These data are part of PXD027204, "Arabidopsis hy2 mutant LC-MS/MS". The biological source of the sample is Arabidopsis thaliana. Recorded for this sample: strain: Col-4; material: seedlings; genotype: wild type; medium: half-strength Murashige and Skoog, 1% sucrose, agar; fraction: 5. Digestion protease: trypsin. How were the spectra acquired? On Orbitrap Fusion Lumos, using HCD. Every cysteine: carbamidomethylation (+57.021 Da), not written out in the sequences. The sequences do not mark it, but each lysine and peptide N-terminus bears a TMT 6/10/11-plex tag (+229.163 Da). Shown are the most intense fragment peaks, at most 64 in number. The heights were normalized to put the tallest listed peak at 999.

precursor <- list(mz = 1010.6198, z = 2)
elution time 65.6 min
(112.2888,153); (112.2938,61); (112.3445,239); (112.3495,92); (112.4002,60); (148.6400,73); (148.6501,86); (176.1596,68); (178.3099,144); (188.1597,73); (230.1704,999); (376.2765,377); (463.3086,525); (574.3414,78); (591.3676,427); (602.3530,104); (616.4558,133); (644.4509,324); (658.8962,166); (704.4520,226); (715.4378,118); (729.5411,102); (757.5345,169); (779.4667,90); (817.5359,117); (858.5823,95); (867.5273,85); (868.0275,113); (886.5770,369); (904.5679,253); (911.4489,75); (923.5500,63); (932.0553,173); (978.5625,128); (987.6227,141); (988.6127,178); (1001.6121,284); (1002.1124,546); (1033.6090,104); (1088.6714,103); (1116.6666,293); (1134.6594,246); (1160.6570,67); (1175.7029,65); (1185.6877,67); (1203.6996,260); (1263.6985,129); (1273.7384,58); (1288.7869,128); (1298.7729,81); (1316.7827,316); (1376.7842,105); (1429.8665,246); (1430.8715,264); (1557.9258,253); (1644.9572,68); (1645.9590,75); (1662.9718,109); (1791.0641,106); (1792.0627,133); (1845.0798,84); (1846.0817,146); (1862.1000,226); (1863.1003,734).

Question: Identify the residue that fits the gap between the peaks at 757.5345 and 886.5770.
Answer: Difference 129.0425, in line with glutamate (E) (residue mass 129.0426).

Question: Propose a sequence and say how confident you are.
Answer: GKLETESLLQSK (confidence 99%)

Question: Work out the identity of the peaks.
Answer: 230.1704 -> cleaved tag; 1002.1124 -> parent-NH3++; 463.3086 -> y2; 591.3676 -> y3; 376.2765 -> y1; 886.5770 -> b4; 644.4509 -> b2; 1316.7827 -> b8; 1116.6666 -> b6; 1001.6121 -> parent-H2O++; 1430.8715 -> b9 M+1; 1203.6996 -> b7; 904.5679 -> y6; 1557.9258 -> b10; 1134.6594 -> y8; 1429.8665 -> b9; 704.4520 -> y4; 757.5345 -> b3; 658.8962 -> b8++; 987.6227 -> b5; 616.4558 -> a2; 1263.6985 -> y9; 1288.7869 -> a8; 715.4378 -> b9++; 817.5359 -> y5; 868.0275 -> y11++ M+1; 1376.7842 -> y10; 1033.6090 -> y7; 602.3530 -> b7++; 1088.6714 -> a6; 729.5411 -> a3; 858.5823 -> a4; 779.4667 -> b10++; 867.5273 -> y11++; 1298.7729 -> b8-H2O; 574.3414 -> y3-NH3; 1645.9590 -> b11 M+1; 1644.9572 -> b11; 1185.6877 -> b7-H2O; 1175.7029 -> a7